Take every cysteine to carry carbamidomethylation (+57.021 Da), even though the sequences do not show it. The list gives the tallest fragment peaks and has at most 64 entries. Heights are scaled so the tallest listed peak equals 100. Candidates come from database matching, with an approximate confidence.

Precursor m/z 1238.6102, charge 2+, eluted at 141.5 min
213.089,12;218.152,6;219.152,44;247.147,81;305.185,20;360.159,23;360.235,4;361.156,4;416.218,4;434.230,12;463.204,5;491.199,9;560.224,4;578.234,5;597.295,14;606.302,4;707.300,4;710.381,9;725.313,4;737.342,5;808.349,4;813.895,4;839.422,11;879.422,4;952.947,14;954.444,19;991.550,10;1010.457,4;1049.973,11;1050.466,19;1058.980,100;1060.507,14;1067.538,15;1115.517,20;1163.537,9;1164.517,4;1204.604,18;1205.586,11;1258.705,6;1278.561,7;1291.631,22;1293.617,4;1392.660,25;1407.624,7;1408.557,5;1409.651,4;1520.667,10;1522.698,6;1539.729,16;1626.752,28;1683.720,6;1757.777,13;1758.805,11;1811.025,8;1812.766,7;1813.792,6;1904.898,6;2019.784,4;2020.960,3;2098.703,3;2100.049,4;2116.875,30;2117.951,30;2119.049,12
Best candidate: FVIPDFMSFTSHIDELYESAK
Reliability: 99%
Elemental formula: C115H166N24O35S
Mass error: +15.8 ppm
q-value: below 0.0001
From protein: Glutaminase kidney isoform, mitochondrial (GLS, O94925)
Organism: Homo sapiens
Order not shown by the fragments: F1-V2, A20-K21
Peak identities: {"213.09": "int PD", "218.15": "y2", "219.15": "a2", "247.15": "b2", "305.19": "y3", "360.16": "int PDF", "360.24": "b3", "416.22": "y4-H2O", "434.23": "y4", "491.20": "int PDFM", "578.23": "int PDFMS", "597.30": "y5", "710.38": "y6", "813.90": "y14++", "839.42": "y7", "879.42": "y15++", "952.95": "y16++", "954.44": "y8", "1010.46": "y17++", "1049.97": "y18-H2O++", "1050.47": "y18-NH3++", "1058.98": "y18++", "1067.54": "y9", "1115.52": "y19++", "1204.60": "y10", "1291.63": "y11", "1392.66": "y12", "1409.65": "b12", "1522.70": "y13-NH3", "1539.73": "y13", "1626.75": "y14", "1757.78": "y15", "1904.90": "y16"}

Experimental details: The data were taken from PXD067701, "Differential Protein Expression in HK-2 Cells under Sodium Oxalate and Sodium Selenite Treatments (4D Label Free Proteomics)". Sample source (organism): Homo sapiens. Sample details: strain: HK-2; material: cells. Digest: trypsin. Run on Q Exactive, fragmented with HCD.